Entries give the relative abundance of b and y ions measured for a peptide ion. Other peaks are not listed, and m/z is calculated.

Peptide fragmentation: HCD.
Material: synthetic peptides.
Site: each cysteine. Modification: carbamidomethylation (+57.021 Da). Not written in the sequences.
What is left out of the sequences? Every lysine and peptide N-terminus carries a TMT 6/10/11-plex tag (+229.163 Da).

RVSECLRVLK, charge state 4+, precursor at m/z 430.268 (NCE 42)
193.639:24 b1++
243.174:6 b2++
286.690:6 b3++
351.211:38 b4++
372.768:5 y4++
376.276:100 y1
377.548:23 b7+++
386.271:6 b1
410.571:3 b8+++
429.310:16 y5++
431.226:68 b5++
448.266:3 b9+++
487.768:18 b6++
489.360:73 y2
509.326:29 y6++
565.819:6 b7++
572.372:3 b3
573.847:13 y7++
588.428:30 y3
617.363:21 y8++
666.897:9 y9++
671.895:3 b9++
701.414:4 b4
974.529:4 b6

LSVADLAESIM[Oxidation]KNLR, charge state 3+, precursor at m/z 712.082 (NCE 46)
175.119:54 y1
288.203:11 y2
343.254:55 b1
380.256:10 y4++
402.246:8 y3
430.286:54 b2
529.355:32 b3
600.392:18 b4
715.419:100 b5
759.504:4 y4
828.503:19 b6
899.540:14 b7
1028.583:7 b8
1115.615:4 b9

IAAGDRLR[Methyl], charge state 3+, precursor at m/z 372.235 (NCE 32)
189.135:73 y1
229.664:81 y3++
302.219:33 y2
343.254:53 b1
351.206:5 y6++
386.725:53 y7++
407.243:40 b6++
414.291:100 b2
458.320:10 y3
463.785:4 b7++
485.328:24 b3
542.350:22 b4
630.368:3 y5
657.377:31 b5
772.442:9 y7

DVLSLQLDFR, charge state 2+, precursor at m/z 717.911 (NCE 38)
175.119:42 y1
322.187:100 y2
345.197:25 b1
437.214:3 y3
444.266:14 b2
557.350:13 b3
644.382:21 b4
757.466:13 b5
878.473:5 y7
885.524:17 b6
991.557:6 y8
998.608:5 b7
1090.625:10 y9
1113.635:19 b8
1260.704:3 b9

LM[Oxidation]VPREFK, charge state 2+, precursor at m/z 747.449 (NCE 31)
343.254:100 b1
376.276:80 y1
453.274:36 y5++
490.290:41 b2
502.808:42 y6++
523.344:65 y2
559.815:14 b7++
576.326:19 y7++
589.358:45 b3
652.387:33 y3
905.541:97 y5
971.555:28 b6
1004.609:33 y6
1118.623:16 b7
1151.644:46 y7

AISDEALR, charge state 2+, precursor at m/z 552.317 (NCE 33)
175.119:69 y1
301.207:24 b1
359.240:40 y3
414.291:15 b2
488.283:100 y4
501.323:7 b3
603.310:5 y5
616.350:97 b4
690.342:11 y6
745.393:47 b5
803.426:16 y7
816.430:64 b6
929.514:28 b7

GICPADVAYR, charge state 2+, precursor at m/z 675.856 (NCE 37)
175.119:100 y1
287.192:24 b1
338.182:4 y2
400.276:29 b2
409.219:5 y3
508.288:80 y4
560.306:47 b3
623.315:5 y5
728.396:5 b5
791.405:23 y7
843.423:91 b6
942.492:14 b7
951.435:18 y8
1013.529:21 b8
1064.519:8 y9

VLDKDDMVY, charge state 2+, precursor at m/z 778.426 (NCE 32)
182.081:1 y1
329.239:11 b1
442.323:4 b2
457.807:3 b4++
515.321:27 b5++
557.350:21 b3
572.834:100 b6++
638.355:44 b7++
687.889:51 b8++
999.502:17 y6
1114.529:6 y7
1144.661:3 b6
1227.613:13 y8
1275.702:2 b7